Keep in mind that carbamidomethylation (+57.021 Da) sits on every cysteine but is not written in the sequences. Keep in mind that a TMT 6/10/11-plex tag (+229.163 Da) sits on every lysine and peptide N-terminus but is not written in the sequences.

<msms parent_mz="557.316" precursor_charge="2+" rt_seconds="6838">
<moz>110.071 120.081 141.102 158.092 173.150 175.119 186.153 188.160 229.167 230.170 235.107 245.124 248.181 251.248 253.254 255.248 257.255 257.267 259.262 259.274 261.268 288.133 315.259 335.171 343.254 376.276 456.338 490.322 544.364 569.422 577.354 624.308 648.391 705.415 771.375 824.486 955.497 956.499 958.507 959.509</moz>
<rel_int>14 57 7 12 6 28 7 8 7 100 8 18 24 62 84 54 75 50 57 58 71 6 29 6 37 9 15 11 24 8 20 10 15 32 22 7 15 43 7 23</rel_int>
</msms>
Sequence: IFSAGFSR (very high, 99%)
Molecular formula: C49[13C]4H81N12[15N]O13; Calculated mass: 1112.6181 Da; Cleavages seen: 6 of 7; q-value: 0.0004; Observed mass: 1112.617 Da; Residues the ladder does not order: F6-S7
Fragment matches:
120.081	F immonium
158.092	y1-NH3
175.119	y1
230.170	whole tag
245.124	y2-NH3
315.259	a1
343.254	b1
490.322	b2
577.354	b3
624.308	y6
648.391	b4
705.415	b5
771.375	y7

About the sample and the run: Sample origin: Mytilus galloprovincialis. Digestion enzyme: trypsin. Instrument | LTQ Orbitrap Elite.